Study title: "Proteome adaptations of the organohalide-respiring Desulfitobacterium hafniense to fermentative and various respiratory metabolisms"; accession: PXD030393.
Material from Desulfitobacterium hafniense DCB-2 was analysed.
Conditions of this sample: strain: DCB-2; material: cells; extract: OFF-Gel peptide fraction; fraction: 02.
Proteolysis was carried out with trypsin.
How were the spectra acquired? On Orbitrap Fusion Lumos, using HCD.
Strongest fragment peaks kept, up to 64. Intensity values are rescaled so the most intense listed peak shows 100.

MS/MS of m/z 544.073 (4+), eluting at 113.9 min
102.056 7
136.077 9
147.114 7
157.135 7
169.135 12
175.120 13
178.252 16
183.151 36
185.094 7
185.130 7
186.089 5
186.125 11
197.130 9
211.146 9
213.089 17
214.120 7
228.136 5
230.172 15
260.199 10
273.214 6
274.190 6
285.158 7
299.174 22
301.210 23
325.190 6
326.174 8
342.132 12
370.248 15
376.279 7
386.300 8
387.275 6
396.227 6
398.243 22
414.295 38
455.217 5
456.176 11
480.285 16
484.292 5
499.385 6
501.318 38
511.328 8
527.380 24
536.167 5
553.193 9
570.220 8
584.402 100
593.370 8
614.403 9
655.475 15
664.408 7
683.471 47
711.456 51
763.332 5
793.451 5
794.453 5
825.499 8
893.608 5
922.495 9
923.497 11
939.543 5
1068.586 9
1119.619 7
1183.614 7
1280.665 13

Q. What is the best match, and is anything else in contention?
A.
#1 [+229.1629]-ALIGVPIPDENNPINIVR 0.99

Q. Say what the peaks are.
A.
* 175.120 = y1
* 274.190 = y2
* 387.275 = y3
* 501.318 = y4
* 614.403 = y5
* 711.456 = y6
* 825.499 = y7
* 939.543 = y8
* 1068.586 = y9
* 1183.614 = y10
* 1280.665 = y11
* 301.210 = b1
* 414.295 = b2
* 527.380 = b3
* 584.402 = b4
* 683.471 = b5
* 893.608 = b7
* 370.248 = y3-NH3
* 484.292 = y4-NH3
* 273.214 = a1
* 386.300 = a2
* 499.385 = a3
* 655.475 = a5
* 169.135 = internal-VP-CO
* 183.151 = internal-PI-CO
* 185.094 = internal-PD-CO
* 197.130 = internal-VP
* 211.146 = internal-PI
* 213.089 = internal-PD
* 228.136 = internal-IN
* 325.190 = internal-NPI
* 326.174 = internal-IPD
* 342.132 = internal-PDE
* 455.217 = internal-IPDE
* 456.176 = internal-PDEN
* 570.220 = internal-PDENN
* 102.056 = immonium E
* 230.172 = tag ion

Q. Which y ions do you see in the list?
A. y1, y2, y3, y4, y5, y6, y7, y8, y9, y10 and y11.

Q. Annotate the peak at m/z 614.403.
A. The ion at m/z 614.403 is y5, corresponding to the last 5 residues (INIVR), charge 1+.